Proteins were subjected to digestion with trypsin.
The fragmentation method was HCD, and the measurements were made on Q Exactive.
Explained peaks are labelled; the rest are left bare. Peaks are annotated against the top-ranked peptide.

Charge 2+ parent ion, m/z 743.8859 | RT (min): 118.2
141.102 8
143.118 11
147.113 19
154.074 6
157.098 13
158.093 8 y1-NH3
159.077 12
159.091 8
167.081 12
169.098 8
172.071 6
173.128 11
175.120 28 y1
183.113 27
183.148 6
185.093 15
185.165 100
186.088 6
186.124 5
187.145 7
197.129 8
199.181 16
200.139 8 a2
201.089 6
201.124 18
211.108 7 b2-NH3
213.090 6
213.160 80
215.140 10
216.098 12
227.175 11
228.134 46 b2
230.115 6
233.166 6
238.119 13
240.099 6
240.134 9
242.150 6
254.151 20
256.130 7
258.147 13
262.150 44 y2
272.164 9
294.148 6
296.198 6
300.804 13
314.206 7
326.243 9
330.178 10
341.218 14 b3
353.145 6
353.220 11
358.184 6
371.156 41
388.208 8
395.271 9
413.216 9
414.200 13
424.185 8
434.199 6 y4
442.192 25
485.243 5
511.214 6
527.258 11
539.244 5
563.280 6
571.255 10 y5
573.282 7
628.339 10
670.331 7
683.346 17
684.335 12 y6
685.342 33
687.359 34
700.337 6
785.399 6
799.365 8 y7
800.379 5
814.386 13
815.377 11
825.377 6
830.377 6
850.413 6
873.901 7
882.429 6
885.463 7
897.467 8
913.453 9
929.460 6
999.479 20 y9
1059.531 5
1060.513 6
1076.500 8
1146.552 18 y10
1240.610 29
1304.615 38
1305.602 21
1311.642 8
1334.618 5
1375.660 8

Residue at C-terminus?
Arginine [R].

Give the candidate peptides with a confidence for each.
LNLFSLDLHGDSR, probability 99%

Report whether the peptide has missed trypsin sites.
Missed sites: 0.

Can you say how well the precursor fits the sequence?
Theoretical m/z = 743.8861, thus error = -0.2 ppm.